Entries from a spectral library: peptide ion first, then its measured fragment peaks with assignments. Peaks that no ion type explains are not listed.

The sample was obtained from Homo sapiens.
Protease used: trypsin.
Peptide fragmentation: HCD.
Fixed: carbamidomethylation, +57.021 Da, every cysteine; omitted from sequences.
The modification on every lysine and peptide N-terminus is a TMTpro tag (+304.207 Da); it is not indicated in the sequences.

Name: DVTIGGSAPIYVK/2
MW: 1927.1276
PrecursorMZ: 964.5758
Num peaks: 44
136.075 12 imm Y
183.149 14 internal PI-CO
211.144 11 internal PI
216.097 3 internal GSA
305.215 24 whole tag
374.208 14 internal PIY
420.242 90 b1
451.321 100 y1
473.277 4 internal PIYV
491.317 12 a2
519.311 44 b2
550.390 43 y2
561.332 13 y8-NH3^2
592.364 6 a3
602.347 14 b3-H2O
620.358 84 b3
705.450 11 a4
713.452 61 y3
715.433 14 b4-H2O
733.442 42 b4
790.464 18 b5
826.537 4 y4
847.485 18 b6
916.506 12 b7-H2O
917.509 13 b7-H2O isotope
923.589 59 y5
924.592 69 y5 isotope
934.517 40 b7
956.065 5 precursor-NH3^2
977.558 10 a8
987.543 21 b8-H2O
988.548 26 b8-H2O isotope
994.627 13 y6
995.630 13 y6 isotope
1005.553 46 b8
1006.557 54 b8 isotope
1081.661 5 y7
1102.603 7 b9
1138.676 5 y8
1195.704 17 y9
1215.690 13 b10
1308.784 4 y10
1350.752 3 a11
1378.756 5 b11
Probability correct: 99%

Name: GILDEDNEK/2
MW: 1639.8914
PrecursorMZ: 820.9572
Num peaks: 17
305.215 66 whole tag
362.237 29 b1
447.326 15 a2
451.321 100 y1
475.321 32 b2
580.363 12 y2
588.406 17 b3
694.406 36 y3
703.431 45 b4
809.433 15 y4
832.475 13 b5
920.466 6 y5-H2O
938.476 22 y5
947.501 37 b6
1053.500 16 y6
1061.548 15 b7
1166.586 11 y7
Probability correct: 99%

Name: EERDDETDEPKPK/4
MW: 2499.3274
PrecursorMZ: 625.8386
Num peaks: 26
274.691 5 y2^2
305.216 19 whole tag
417.718 9 b4^2
434.258 21 b1
451.320 13 y1
475.231 43 b5^2
530.363 12 y2-H2O
539.368 28 y4^2
539.753 7 b6^2
548.373 100 y2
563.300 8 b2
594.886 9 y5-H2O^2
603.890 13 y5^2
647.789 64 b8^2
651.662 10 b11^3
659.406 5 internal EPK
689.698 6 y12^3
690.029 9 y12^3 isotope
712.310 21 b9^2
834.435 5 b4
932.429 7 b5-NH3
949.455 12 b5
976.990 6 b11^2
977.490 9 b11^2 isotope
1294.572 33 b8
1423.612 16 b9
Probability correct: 99%

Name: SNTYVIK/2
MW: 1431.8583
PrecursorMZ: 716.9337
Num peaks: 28
136.075 9 imm Y
305.215 41 whole tag
364.253 7 a1
392.248 24 b1
451.321 100 y1
478.296 4 a2
506.290 21 b2
564.404 60 y2
579.341 12 a3
589.324 6 b3-H2O
607.337 42 b3
663.472 39 y3
707.924 5 precursor-H2O^2
708.427 7 precursor-NH3^2
742.401 31 a4
752.390 12 b4-H2O
770.400 87 b4
826.536 19 y4
841.474 18 a5
851.459 4 b5-H2O
852.443 6 b5-NH3
869.468 97 b5
927.583 10 y5
954.561 4 a6
964.534 4 b6-H2O
965.534 4 b6-NH3
982.553 49 b6
1041.630 8 y6
Probability correct: 99%

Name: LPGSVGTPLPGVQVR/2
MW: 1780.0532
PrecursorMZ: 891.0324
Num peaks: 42
155.081 3 internal PG
175.119 10 y1
183.149 2 internal PL-CO
211.144 2 internal PL
242.113 2 internal PGS
254.149 2 internal PGV
274.187 1 y2
305.215 24 whole tag
341.181 1 internal PGSV
382.208 5 internal PGVQ
385.219 1 y3-NH3
390.304 39 a1
402.244 2 y3
418.299 75 b1
481.277 3 internal PGVQV
499.249 2 internal PGSVGT
558.335 1 y5
572.374 2 b3
631.412 2 a4
638.361 10 y6-NH3
655.387 14 y6
659.405 5 b4
673.377 1 y14-H2O^2
682.388 1 y14^2
730.479 1 a5
758.473 3 b5
768.474 1 y7
815.494 2 b6
848.498 3 y8-NH3
865.523 19 y8
898.529 1 b7-H2O
916.541 6 b7
948.558 1 y9-H2O
966.568 3 y9
1023.591 14 y10
1122.661 5 y11
1126.678 4 b9
1209.692 4 y12
1266.713 5 y13
1345.755 4 y14-H2O
1346.746 6 y14-NH3
1363.765 100 y14
Probability correct: 99%

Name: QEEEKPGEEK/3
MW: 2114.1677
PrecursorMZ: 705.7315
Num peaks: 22
305.214 27 whole tag
405.278 4 a1
433.273 16 b1
451.320 20 y1
562.309 10 b2
580.362 14 y2
626.854 27 b5^2
648.392 5 y6^2
663.361 3 a3
691.353 15 b3
700.057 4 precursor-NH3^3
712.912 3 y7^2
766.425 12 y4
768.416 5 b8^2
777.440 5 y8^2
792.402 6 a4
820.398 26 b4
832.934 6 b9^2
841.950 8 y9^2
863.478 100 y5
1224.711 3 a5
1252.701 7 b5
Probability correct: 99%